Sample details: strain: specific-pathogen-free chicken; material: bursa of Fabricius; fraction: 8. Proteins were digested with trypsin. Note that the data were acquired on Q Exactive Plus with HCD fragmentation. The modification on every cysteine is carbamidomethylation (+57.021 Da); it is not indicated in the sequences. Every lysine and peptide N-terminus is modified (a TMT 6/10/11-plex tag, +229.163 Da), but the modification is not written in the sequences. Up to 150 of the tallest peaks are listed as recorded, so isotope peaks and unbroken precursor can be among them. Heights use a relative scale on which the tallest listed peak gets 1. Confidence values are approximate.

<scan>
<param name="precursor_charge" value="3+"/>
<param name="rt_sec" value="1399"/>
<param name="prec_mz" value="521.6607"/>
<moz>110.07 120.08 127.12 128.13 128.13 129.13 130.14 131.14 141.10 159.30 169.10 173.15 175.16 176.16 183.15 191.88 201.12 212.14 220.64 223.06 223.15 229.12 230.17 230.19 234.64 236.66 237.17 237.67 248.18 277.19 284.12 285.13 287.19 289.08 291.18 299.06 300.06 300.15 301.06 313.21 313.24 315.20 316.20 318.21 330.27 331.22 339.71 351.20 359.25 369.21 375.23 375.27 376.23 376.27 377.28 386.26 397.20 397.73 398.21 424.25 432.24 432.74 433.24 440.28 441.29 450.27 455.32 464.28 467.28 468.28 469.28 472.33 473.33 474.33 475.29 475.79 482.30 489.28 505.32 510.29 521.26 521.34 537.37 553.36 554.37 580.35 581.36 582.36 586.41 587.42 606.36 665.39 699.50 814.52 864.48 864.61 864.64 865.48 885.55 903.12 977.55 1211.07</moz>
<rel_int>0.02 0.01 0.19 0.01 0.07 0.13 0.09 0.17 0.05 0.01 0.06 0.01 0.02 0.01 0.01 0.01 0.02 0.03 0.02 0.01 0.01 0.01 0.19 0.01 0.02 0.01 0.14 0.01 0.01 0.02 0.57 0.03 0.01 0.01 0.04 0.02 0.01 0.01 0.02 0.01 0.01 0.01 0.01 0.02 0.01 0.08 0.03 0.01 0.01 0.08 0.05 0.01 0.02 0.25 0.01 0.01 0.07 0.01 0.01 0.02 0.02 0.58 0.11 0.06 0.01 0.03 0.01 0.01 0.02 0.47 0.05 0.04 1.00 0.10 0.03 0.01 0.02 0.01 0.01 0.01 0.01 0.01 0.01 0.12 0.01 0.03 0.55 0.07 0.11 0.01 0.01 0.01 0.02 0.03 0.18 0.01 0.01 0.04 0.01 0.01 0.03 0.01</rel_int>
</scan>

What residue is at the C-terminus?
Residue: lysine (K).

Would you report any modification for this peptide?
Modifications to report: none.

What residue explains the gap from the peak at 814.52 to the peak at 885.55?
Spacing 71.03 -> alanine (A), residue mass 71.04.

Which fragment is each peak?
y1	376.27
y2	473.33
y2²⁺	237.17
y3	586.41
y4	699.50
y5	814.52
y6	885.55
b1	331.22
b2	468.28
b2²⁺	234.64
b3	581.36
b3²⁺	291.18
b4²⁺	339.71
b5²⁺	375.23
b6	864.48
b6²⁺	432.74
b7	977.55
b7²⁺	489.28
y1-NH3	359.25
y2-H2O	455.32
b2-H2O	450.27
a2	440.28
a3	553.36
internal PA-CO	141.10
internal PA	169.10
internal DI-CO	201.12
internal DI	229.12
internal PAD	284.12
internal ADI	300.15
internal IPAD	397.20
internal PADIL	510.29
immonium H	110.07
cleaved tag	230.17
reporter ion	127.12
reporter ion	128.13
reporter ion	128.13
reporter ion	129.13
reporter ion	130.14
reporter ion	131.14
y2²⁺ iso1	237.67
internal PAD iso1	285.13
y1 iso1	377.28
internal IPAD iso1	398.21
b6²⁺ iso1	433.24
a2 iso1	441.29
b2 iso1	469.28
y2 iso1	474.33
a3 iso1	554.37
b3 iso1	582.36
y3 iso1	587.42
b6 iso1	865.48

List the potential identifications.
THIPADILPK
Assignment confidence: very high

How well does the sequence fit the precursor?
m/z calculated: 521.6605. Resulting error: +0.3 ppm.

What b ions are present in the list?
b1, b2, b3, b4, b5, b6 and b7.

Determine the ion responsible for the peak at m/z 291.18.
mz=291.18; ion=b3²⁺; description=the first 3 residues (THI), charge 2+

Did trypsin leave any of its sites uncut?
None present.